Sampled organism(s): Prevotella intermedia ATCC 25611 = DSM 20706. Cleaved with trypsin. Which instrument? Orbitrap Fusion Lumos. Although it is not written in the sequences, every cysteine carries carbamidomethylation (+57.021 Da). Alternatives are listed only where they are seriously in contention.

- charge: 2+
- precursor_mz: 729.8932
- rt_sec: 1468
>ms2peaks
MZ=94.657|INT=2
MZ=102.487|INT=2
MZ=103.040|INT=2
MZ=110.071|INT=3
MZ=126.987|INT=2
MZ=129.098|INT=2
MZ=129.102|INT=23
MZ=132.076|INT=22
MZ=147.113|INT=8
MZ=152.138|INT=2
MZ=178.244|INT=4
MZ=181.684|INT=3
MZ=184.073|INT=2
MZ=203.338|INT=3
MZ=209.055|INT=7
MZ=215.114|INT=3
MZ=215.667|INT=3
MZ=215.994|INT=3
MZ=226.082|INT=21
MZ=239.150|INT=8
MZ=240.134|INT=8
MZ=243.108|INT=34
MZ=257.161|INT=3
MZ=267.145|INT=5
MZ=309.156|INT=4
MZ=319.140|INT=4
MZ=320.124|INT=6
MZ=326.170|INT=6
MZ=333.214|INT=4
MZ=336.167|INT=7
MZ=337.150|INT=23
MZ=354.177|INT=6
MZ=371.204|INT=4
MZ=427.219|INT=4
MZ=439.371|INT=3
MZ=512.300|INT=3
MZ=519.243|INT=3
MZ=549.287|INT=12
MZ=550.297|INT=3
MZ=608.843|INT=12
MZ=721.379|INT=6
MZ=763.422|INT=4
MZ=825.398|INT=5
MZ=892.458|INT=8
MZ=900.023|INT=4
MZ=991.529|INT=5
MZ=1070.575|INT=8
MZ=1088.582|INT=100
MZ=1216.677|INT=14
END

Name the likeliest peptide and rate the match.
NQKPVETISESVK
Assignment confidence: high, 99%

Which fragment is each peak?
129.102 = y(1)-H2O, 147.113 = y(1), 215.114 = a(2), 226.082 = b(2)-NH3, 243.108 = b(2), 257.161 = internal QK, 326.170 = internal PVE, 333.214 = y(3), 354.177 = b(3)-NH3, 371.204 = b(3), 427.219 = internal PVET, 549.287 = y(5), 550.297 = b(5)-NH3, 608.843 = y(11)++, 721.379 = p-NH3++, 763.422 = y(7), 892.458 = y(8), 991.529 = y(9), 1070.575 = y(10)-H2O, 1088.582 = y(10), 1216.677 = y(11)